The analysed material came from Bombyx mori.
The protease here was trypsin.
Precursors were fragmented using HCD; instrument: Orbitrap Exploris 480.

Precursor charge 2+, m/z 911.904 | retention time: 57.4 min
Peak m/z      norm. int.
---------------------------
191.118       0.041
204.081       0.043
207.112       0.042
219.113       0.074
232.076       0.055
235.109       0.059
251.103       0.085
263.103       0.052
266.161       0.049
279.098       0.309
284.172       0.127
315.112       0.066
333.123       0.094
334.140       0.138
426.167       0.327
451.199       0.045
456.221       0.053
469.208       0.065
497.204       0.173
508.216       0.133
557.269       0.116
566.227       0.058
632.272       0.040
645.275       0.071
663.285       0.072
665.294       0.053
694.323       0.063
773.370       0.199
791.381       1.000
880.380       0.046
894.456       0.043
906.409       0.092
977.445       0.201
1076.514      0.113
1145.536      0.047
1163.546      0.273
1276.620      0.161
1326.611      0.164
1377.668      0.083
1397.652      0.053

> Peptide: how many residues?
16 residues in total.

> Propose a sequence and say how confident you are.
{"YDFAYSVADPHTGDHK": "high"}

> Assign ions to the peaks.
191.118,FA-CO internal
207.112,AY-CO internal
219.113,FA internal
235.109,AY internal
251.103,a2
263.103,DF internal
266.161,y2-H2O
279.098,b2
284.172,y2
334.140,DFA internal
426.167,b3
456.221,y4
469.208,a4
497.204,b4
508.216,PHTGD internal
557.269,y5
645.275,PHTGDH internal
694.323,y6
773.370,y7-H2O
791.381,y7
906.409,y8
977.445,y9
1076.514,y10
1145.536,y11-H2O
1163.546,y11
1326.611,y12
1397.652,y13

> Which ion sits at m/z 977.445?
mz=977.445; ion=y9; description=the last 9 residues (ADPHTGDHK), charge 1+

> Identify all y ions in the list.
y2, y4, y5, y6, y7, y8, y9, y10, y11, y12 and y13.